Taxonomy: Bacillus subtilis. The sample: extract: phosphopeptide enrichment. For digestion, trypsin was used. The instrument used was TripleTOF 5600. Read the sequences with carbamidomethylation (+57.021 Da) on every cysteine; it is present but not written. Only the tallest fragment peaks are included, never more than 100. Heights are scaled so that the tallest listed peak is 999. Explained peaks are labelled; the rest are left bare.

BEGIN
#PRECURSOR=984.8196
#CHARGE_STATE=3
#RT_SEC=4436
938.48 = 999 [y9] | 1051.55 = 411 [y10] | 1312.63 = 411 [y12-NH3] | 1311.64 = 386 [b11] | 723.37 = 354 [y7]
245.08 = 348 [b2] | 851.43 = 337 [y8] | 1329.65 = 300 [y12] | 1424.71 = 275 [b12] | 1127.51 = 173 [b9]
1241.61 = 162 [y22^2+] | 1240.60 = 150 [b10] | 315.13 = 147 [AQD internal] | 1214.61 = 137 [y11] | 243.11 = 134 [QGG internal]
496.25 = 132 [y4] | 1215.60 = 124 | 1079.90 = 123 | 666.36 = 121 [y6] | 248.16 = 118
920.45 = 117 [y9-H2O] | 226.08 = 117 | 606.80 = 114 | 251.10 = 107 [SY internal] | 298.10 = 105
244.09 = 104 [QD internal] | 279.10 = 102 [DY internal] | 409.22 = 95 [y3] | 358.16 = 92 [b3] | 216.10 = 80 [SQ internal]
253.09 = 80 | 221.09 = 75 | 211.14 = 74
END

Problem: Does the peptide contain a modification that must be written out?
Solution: No, none.

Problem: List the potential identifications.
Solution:
* DEIIEEFHNIAIAQDYISQGGLSYAR [0.99]

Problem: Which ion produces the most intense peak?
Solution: The peak at m/z 938.48 is the ion y9, which here means the last 9 residues (SQGGLSYAR), charge 1+.

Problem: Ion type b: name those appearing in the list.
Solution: b2, b3, b9, b10, b11 and b12.

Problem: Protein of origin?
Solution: Flagellar motor switch protein FliG (fliG, P23448), residues 58 to 83.

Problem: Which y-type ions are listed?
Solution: y3, y4, y6, y7, y8, y9, y10, y11, y12 and y22.